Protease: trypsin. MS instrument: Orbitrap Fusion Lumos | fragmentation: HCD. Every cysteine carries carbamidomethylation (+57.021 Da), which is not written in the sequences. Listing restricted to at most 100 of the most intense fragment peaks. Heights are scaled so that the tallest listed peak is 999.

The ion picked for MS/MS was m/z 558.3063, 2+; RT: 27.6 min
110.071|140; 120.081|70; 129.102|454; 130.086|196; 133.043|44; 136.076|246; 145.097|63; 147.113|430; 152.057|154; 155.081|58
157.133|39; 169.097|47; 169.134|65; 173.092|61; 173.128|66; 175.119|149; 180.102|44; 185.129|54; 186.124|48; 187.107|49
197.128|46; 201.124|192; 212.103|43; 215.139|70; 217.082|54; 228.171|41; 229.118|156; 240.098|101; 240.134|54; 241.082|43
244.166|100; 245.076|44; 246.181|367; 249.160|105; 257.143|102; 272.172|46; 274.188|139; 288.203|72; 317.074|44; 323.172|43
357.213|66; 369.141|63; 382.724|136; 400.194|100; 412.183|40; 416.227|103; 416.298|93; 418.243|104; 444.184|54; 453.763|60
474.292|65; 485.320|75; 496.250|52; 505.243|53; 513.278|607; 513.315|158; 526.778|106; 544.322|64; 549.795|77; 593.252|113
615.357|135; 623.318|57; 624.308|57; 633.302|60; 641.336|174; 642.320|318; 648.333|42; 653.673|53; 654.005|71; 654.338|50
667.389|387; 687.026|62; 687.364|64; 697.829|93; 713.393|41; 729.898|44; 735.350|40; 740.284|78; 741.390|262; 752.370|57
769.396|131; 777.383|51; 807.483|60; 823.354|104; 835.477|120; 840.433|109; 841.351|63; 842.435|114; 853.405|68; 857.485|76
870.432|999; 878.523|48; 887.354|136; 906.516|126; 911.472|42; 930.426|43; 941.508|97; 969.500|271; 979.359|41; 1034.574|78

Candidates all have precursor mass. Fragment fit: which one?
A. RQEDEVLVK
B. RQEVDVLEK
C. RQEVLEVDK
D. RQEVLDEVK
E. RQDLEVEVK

Option E, RQDLEVEVK.

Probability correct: 99%
Interpreted peaks: y_1-H2O+ 129.102, y_1-NH3+ 130.086, y_1+ 147.113, y_2-H2O+ 228.171, y_2+ 246.181, b_4++ 257.143, y_3-H2O+ 357.213, b_3+ 400.194, y_7++ 416.227, y_4+ 474.292, b_4-NH3+ 496.250, b_4+ 513.278, p-NH3++ 549.795, b_5-H2O+ 624.308, b_5+ 642.320, a_6+ 713.393, b_6+ 741.390, a_7+ 842.435, b_7-NH3+ 853.405, b_7+ 870.432, a_8+ 941.508, b_8+ 969.500
Apparently also in the isolation window: LRGSVPGPAAQQPPGSR [z=3] - y_1+ 175.119, b_5+ 513.315, y_6+ 641.336, b_7+ 667.389, y_7+ 769.396, b_9+ 835.477, y_8+ 840.433, b_10+ 906.516, y_9+ 911.472, b_11+ 1034.574